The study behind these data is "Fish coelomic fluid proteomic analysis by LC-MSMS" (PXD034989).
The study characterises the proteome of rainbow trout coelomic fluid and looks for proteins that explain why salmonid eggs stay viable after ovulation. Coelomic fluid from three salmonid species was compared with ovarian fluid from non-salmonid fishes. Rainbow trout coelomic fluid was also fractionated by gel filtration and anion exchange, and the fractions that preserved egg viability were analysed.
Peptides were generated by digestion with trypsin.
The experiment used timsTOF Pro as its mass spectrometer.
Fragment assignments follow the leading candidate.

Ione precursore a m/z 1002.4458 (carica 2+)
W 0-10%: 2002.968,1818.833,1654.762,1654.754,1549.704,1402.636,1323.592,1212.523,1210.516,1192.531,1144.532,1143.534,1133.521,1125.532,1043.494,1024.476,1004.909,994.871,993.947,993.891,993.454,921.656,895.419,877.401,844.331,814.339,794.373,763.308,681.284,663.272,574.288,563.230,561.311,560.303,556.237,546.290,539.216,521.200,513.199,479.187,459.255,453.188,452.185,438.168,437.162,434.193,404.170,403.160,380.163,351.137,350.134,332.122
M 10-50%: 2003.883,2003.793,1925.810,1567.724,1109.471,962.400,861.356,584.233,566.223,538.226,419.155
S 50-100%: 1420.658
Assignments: y5 at 563.230; y8 +PSN at 861.356; y9 +T at 962.400; y10 +F at 1109.471; y11 +T at 1210.516; y12 +I at 1323.592; y13 +P at 1420.658; y14 +F at 1567.724; y15 +S at 1654.762; b3 +DAY at 350.134; b4 +S at 437.162; b5 +F at 584.233; b6 +P at 681.284; b7 +I at 794.373; b8 +T at 895.419; b10 +FT at 1143.534; y8-NH3 at 844.331; y13-H2O at 1402.636; y14-H2O at 1549.704; b3-H2O at 332.122; b4-H2O at 419.155; b5-H2O at 566.223; b6-H2O at 663.272; b8-H2O at 877.401; b9-H2O at 1024.476; b10-H2O at 1125.532; a5 at 556.237; prec at 2003.883; internal PITFT at 560.303; b10 M+1 at 1144.532
ID: DAYSFPITFTPSNEDDGK
Certainty: very high
PTMs: none
Chemical formula: C89H126N20O33
Monoisotopic mass: 2002.8796 Da
Mass error: -1.3 ppm
Bond coverage: 9 of 17
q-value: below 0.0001
Stretches of unproven order: D1-Y3, P11-N13, E14-K18